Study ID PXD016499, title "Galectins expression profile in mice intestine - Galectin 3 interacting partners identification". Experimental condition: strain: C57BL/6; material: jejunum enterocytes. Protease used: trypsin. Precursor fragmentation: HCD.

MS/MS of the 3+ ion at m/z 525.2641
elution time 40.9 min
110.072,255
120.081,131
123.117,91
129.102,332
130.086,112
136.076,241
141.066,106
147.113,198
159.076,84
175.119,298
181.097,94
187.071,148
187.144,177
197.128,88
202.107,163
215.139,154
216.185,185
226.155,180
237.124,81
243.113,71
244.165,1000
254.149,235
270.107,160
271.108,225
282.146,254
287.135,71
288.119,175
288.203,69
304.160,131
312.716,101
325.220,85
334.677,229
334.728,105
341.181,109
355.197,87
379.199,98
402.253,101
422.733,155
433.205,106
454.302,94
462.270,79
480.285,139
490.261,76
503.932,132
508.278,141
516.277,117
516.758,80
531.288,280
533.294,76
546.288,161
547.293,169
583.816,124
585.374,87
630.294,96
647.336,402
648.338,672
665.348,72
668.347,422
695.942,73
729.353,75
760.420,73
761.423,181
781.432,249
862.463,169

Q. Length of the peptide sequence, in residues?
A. Its length is 13 residues.

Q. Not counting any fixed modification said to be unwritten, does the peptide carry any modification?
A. Yes, the peptide carries oxidation on M1.

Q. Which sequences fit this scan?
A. {"M(ox)PYTNAVIHEVQR": "99%"}

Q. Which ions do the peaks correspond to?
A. 668.347 y5 | 175.119 y1 | 531.288 y4 | 110.072 immonium H | 781.432 y6 | 136.076 immonium Y | 334.677 y5(2+) | 503.932 p-64(3+) | 583.816 y10(2+) | 181.097 b2-64 | 533.294 y9(2+) | 729.353 b7-64 | 665.348 y11(2+) | 287.135 TNA internal

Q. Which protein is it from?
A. Cytochrome P450 2D11 (Cyp2d11, P24457), residues 356 to 368 (shared; other genes: 10).